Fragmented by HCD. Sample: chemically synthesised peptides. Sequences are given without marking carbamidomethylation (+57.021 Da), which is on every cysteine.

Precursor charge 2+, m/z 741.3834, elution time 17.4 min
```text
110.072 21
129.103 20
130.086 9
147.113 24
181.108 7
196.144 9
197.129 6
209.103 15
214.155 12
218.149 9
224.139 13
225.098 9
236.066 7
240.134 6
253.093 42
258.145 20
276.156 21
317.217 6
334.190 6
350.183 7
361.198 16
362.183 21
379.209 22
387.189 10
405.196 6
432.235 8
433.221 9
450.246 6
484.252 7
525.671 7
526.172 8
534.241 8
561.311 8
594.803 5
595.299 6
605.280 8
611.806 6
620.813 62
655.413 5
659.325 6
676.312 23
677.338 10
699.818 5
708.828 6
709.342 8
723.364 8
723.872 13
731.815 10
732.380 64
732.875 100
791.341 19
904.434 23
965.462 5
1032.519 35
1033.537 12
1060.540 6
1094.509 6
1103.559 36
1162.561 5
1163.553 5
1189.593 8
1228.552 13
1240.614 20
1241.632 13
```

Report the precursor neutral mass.
1480.752 Da, calculated as (m/z − 1.00728) × 2.

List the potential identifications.
1. QLHAKIDAAEEEK, 0.99

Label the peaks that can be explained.
  110.07 H immonium
  129.10 y1-H2O
  130.09 y1-NH3
  147.11 y1
  181.11 HA-CO internal
  209.10 HA internal
  214.16 a2
  224.14 b2-H2O
  258.15 y2-H2O
  276.16 y2
  361.20 b3-H2O
  362.18 b3-NH3
  379.21 b3
  387.19 y3-H2O
  405.20 y3
  432.24 b4-H2O
  433.22 b4-NH3
  450.25 b4
  534.24 y4
  561.31 b5-NH3
  594.80 b11-H2O^2
  595.30 b11-NH3^2
  605.28 y5
  611.81 y11-H2O^2
  620.81 y11^2
  659.33 b12-H2O^2
  676.31 y6
  732.38 precursor-H2O^2
  732.88 precursor-NH3^2
  791.34 y7
  904.43 y8
  1032.52 y9
  1060.54 b10-NH3
  1103.56 y10
  1189.59 b11-NH3
  1240.61 y11